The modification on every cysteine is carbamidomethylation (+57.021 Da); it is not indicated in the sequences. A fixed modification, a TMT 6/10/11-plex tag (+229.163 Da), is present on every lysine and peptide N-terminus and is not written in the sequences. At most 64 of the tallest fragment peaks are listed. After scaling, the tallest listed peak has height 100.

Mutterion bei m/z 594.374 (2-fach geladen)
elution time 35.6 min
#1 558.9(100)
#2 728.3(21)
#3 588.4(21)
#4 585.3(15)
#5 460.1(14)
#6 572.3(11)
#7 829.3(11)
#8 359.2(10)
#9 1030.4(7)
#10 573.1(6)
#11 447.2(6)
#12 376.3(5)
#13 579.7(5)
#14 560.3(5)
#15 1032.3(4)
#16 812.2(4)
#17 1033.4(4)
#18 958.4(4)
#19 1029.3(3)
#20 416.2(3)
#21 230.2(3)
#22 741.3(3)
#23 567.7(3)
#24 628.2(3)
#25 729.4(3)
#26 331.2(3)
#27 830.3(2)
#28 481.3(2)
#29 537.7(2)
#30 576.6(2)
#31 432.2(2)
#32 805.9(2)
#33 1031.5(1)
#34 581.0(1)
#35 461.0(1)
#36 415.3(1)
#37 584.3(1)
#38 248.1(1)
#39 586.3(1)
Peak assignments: y1 at 376.3, y2 at 447.2, y3 at 560.3, y5 at 728.3, y6 at 829.3, b1 at 359.2, b2 at 460.1, b4 at 628.2, b5 at 741.3, a1 at 331.2, prec-H2O²⁺ at 585.3, b2 13C at 461.0, y5 13C at 729.4, y6 13C at 830.3
Interpretation: ETPALAK
Posterior probability: 98%
PTMs: only the fixed ones
Share of listed intensity explained: 34%
Protein match: Rho GTPase-activating protein 21 (Arhgap21, Q6DFV3)
Protein positions: 1713-1719
Observed mass: 1186.733 Da

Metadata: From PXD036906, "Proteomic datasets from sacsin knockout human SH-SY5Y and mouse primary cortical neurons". This sample is of Mus musculus origin. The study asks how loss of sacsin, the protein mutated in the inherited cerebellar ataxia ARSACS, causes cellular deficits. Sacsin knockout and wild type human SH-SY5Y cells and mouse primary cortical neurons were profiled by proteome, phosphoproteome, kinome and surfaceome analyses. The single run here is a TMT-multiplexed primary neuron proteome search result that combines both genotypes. The enzyme used for digestion was trypsin. MS/MS fragmentation: CID. Fragments were measured at unit resolution, so match them within 0.5 m/z.